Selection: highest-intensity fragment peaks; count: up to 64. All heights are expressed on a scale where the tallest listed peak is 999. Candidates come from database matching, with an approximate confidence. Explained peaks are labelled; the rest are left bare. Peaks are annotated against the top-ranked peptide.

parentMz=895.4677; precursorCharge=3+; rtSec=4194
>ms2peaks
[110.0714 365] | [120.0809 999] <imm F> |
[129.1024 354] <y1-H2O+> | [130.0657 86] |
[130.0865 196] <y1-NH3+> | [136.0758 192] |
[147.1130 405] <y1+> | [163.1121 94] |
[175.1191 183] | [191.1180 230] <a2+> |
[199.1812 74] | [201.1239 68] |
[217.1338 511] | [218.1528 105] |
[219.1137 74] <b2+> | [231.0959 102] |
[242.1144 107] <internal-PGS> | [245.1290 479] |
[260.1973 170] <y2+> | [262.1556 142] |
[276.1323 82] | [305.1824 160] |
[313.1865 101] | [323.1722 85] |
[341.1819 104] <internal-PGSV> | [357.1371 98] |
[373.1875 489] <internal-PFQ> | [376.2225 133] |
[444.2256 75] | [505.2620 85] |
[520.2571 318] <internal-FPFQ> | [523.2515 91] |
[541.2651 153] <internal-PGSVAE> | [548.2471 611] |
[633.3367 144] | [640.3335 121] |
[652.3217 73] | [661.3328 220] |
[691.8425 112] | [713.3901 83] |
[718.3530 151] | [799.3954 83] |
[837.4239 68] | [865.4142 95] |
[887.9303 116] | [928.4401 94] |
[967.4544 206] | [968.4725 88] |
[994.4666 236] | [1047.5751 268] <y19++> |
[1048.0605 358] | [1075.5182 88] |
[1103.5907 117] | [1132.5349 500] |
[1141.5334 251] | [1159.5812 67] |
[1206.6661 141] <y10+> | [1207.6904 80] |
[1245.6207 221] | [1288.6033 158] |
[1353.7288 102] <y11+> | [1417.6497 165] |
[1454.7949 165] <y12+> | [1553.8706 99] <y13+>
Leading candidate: AFPFQPGSVAEVTFSFNKEDLLIK
Posterior probability: 90%
PTMs: none; Calculated monoisotopic mass: 2683.3898 Da; Precursor mass error: -3.2 ppm; Matched intensity: 36%; Protein match: Galectin (LGALS1, G1TPZ1); Position in protein: 76-99; Precursor neutral mass: 2683.381 Da

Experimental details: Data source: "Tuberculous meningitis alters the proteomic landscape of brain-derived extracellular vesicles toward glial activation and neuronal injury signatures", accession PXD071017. In terms of species, the sample is from Oryctolagus cuniculus. Sample conditions: material: brain-derived extracellular vesicles. For digestion, trypsin was used. Acquisition was done on Orbitrap Exploris 240.